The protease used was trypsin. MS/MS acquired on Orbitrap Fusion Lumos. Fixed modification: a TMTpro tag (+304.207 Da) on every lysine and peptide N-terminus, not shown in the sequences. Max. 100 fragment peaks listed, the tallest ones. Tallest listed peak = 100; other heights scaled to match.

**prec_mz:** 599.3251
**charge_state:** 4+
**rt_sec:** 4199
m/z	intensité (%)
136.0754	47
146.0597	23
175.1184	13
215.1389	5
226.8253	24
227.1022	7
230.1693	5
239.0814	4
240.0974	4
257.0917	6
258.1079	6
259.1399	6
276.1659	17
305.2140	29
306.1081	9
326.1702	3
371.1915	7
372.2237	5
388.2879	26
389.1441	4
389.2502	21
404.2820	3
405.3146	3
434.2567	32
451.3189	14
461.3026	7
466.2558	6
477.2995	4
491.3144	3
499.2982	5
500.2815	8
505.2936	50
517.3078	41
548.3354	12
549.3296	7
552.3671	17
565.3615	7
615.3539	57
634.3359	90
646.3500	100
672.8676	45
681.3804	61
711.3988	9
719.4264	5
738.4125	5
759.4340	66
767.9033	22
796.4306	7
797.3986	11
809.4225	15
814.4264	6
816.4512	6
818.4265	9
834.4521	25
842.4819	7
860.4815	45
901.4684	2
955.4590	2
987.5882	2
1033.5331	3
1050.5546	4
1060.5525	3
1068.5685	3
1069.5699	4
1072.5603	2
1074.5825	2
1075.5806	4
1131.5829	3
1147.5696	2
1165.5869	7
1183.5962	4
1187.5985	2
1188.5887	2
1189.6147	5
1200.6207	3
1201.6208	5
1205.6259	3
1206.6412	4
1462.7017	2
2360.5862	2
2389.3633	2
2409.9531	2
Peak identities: 175.1184 -> y1 | 276.1659 -> y2 | 389.2502 -> y3 | 517.3078 -> y4 | 646.3500 -> y5 | 759.4340 -> y6 | 860.4815 -> y7 | 1050.5546 -> y8 | 1165.5869 -> y9 | 434.2567 -> b1 | 505.2936 -> b2 | 634.3359 -> b3 | 797.3986 -> b4 | 615.3539 -> b5++ | 672.8676 -> b6++ | 767.9033 -> b7++ | 818.4265 -> b8++ | 259.1399 -> y2-NH3 | 372.2237 -> y3-NH3 | 499.2982 -> y4-H2O | 500.2815 -> y4-NH3 | 1033.5331 -> y8-NH3 | 1147.5696 -> y9-H2O | 809.4225 -> b8-H2O++ | 477.2995 -> a2 | 215.1389 -> TI internal | 240.0974 -> EQ-H2O internal | 258.1079 -> EQ internal | 306.1081 -> DW(+3.99) internal | 371.1915 -> IEQ internal | 548.3354 -> KD internal | 711.3988 -> YKD internal | 738.4125 -> KDW(+3.99) internal | 901.4684 -> YKDW(+3.99) internal | 136.0754 -> Y immonium | 305.2140 -> whole tag
Ranked matches:
- EAEYKDW(+3.99)TIEQITR, probability 90%
PTMs: oxidation to kynurenine on W7 | Elemental formula: C94[13C]14H170N22[15N]4O34 | Precursor mass error: -0.5 ppm | Residues whose order the peaks leave open: none